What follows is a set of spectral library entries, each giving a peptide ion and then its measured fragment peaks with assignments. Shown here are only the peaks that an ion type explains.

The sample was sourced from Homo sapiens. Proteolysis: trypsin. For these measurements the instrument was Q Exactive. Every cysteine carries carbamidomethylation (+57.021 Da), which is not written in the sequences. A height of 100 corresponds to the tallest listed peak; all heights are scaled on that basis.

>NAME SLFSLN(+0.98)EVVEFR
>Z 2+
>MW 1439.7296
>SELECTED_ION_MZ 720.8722
pic 173.13 intensité 29 (a2), pic 175.12 intensité 6 (y1), pic 183.11 intensité 1 (b2-H2O), pic 201.12 intensité 31 (b2), pic 207.11 intensité 4 (int. FS-CO), pic 217.10 intensité 2 (int. FS-H2O), pic 229.12 intensité 7 (int. LN(+0.98)), pic 235.11 intensité 7 (int. FS), pic 245.07 intensité 1 (int. N(+0.98)E), pic 322.19 intensité 11 (y2)
pic 330.18 intensité 7 (b3-H2O), pic 344.14 intensité 2 (int. N(+0.98)EV), pic 348.19 intensité 4 (b3), pic 417.21 intensité 3 (b4-H2O), pic 435.23 intensité 2 (b4), pic 451.23 intensité 2 (y3), pic 550.30 intensité 5 (y4), pic 649.37 intensité 16 (y5), pic 778.40 intensité 24 (y6), pic 893.43 intensité 100 (y7)
pic 1006.52 intensité 36 (y8), pic 1093.55 intensité 58 (y9), pic 1240.62 intensité 25 (y10)
//
Confidence: 0.99